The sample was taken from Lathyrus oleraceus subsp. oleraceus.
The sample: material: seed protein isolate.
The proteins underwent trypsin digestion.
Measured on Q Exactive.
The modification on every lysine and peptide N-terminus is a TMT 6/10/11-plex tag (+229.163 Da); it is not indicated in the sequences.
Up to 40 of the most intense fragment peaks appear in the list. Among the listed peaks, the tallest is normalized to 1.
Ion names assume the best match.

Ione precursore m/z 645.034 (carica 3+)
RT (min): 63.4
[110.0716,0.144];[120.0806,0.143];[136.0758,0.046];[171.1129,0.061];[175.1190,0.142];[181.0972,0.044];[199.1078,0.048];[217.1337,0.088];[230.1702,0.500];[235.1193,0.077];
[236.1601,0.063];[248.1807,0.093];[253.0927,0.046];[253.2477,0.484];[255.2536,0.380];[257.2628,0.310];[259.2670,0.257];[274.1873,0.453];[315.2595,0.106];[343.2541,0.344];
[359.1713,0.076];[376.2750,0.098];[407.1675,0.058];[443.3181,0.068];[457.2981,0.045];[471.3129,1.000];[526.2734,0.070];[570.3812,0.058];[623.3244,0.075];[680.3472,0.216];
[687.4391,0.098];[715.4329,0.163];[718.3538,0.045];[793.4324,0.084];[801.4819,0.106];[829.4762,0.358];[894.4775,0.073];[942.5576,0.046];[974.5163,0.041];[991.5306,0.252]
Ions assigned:
* 110.0716 = imm(H)
* 120.0806 = imm(F)
* 171.1129 = internal LG
* 175.1190 = y1
* 181.0972 = internal PT-H2O
* 199.1078 = internal PT
* 230.1702 = tag ion
* 235.1193 = internal PH
* 253.0927 = internal HD
* 274.1873 = y2
* 315.2595 = a1
* 343.2541 = b1
* 359.1713 = internal PFN
* 407.1675 = internal GPHD
* 443.3181 = a2
* 471.3129 = b2
* 526.2734 = y4
* 623.3244 = y5
* 680.3472 = y6
* 687.4391 = a4
* 715.4329 = b4
* 793.4324 = y7
* 801.4819 = a5
* 829.4762 = b5
* 894.4775 = y8
* 942.5576 = b6
* 991.5306 = y9
Call: IQPFNLPTLGPHDVR
Est. probability: 0.99
Calculated monoisotopic mass: 1932.0784 Da
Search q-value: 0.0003
Stretches of unproven order: P3-F4, H12-D13